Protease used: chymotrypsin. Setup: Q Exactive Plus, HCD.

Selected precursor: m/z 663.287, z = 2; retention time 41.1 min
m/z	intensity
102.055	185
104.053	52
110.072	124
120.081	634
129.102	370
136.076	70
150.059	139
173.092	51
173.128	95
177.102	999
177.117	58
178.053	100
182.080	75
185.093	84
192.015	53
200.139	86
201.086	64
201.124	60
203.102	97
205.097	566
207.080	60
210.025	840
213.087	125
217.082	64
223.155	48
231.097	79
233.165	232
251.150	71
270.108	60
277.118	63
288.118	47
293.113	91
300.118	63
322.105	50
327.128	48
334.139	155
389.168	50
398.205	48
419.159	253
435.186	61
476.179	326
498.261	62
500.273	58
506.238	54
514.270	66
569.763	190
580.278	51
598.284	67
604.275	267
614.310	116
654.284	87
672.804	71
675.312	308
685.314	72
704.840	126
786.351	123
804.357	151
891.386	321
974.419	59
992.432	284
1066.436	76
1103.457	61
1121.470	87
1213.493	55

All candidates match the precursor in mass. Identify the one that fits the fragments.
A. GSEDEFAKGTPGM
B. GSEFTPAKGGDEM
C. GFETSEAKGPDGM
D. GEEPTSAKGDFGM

Answer: C (GFETSEAKGPDGM).

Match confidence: 0.99
Fragment assignments: 150.059 [y1], 207.080 [y2], 322.105 [y3], 419.159 [y4], 476.179 [y5], 604.275 [y6], 675.312 [y7], 804.357 [y8], 891.386 [y9], 992.432 [y10], 1121.470 [y11], 205.097 [b2], 334.139 [b3], 435.186 [b4], 786.351 [y8-H2O], 974.419 [y10-H2O], 1103.457 [y11-H2O], 177.102 [a2], 654.284 [precursor-H2O++], 173.092 [internal-EA-CO], 185.093 [internal-PD-CO], 200.139 [internal-AK], 201.086 [internal-EA], 203.102 [internal-ET-CO], 213.087 [internal-PD], 217.082 [internal-SE], 231.097 [internal-ET], 270.108 [internal-GPD], 277.118 [internal-FE], 288.118 [internal-SEA], 327.128 [internal-GPDG], 389.168 [internal-TSEA], 398.205 [internal-KGPD], 102.055 [E immonium], 104.053 [M immonium], 120.081 [F immonium]